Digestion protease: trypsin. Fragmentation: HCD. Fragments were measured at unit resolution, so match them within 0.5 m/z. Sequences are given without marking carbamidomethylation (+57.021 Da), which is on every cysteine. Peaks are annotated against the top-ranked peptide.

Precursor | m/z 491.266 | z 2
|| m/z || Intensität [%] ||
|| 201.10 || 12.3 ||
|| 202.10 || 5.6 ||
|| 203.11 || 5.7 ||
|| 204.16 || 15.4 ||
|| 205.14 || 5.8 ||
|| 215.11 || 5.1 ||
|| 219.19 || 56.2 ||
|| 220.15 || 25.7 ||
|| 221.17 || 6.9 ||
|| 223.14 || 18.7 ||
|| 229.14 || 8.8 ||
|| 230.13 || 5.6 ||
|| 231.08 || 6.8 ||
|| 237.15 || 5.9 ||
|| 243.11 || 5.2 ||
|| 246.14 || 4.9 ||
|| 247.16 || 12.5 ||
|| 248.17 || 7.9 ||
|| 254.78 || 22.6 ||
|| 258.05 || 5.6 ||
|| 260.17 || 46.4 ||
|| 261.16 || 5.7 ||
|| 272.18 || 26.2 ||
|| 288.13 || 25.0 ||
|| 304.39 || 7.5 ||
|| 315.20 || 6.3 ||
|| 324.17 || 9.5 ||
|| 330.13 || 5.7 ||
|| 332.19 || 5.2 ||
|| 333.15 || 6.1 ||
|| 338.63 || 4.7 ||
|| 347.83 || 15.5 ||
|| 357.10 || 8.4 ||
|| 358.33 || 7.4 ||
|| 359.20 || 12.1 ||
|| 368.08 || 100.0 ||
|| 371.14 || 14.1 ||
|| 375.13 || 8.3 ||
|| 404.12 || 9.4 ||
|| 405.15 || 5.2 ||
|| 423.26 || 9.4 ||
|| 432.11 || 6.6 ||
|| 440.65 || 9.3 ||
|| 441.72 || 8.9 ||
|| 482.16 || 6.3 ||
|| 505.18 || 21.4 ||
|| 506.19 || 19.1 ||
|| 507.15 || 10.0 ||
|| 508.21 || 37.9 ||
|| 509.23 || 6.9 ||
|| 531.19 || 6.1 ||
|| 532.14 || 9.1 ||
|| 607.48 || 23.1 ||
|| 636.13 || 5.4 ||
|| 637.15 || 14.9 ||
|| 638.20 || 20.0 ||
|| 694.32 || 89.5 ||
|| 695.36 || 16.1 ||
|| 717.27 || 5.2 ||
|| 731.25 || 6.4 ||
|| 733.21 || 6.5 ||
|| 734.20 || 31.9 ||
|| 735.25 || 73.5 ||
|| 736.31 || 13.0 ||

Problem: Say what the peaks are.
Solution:
y2 272.18
y3 371.14
y4 508.21
y4²⁺ 254.78
y5 607.48
y6 694.32
y6²⁺ 347.83
b2 288.13
b3 375.13
b3-H2O 357.10
a2 260.17
y4 iso1 509.23
y6 iso1 695.36

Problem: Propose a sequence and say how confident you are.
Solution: TWSVHVPR
ID confidence: confident, 99%

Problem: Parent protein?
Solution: RNA polymerase sigma-B factor (sigB, P06574), residues 102 to 109.

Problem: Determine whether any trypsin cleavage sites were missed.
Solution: No.

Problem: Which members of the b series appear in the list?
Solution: b2 and b3.

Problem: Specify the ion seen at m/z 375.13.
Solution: m/z 375.13, ion b3, the first 3 residues (TWS), charge 1+.